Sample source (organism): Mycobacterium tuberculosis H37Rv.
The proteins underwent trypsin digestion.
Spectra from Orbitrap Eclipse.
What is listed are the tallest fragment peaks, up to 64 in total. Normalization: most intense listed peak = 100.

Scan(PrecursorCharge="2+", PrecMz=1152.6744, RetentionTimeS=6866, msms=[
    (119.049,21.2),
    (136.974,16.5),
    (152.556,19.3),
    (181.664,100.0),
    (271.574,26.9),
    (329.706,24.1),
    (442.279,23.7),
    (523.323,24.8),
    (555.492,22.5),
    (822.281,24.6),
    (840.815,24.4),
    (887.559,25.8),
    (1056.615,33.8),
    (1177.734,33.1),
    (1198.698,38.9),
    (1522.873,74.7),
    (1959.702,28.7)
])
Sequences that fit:
1. LGQLGVTLPQVAAPLAAYVPAVR, probability 0.60
2. anything else, probability 0.40
Measured neutral mass: 2303.334 Da
Peaks accounted for: y4 at 442.28, y10 at 1056.62, y12 at 1198.70, y15 at 1522.87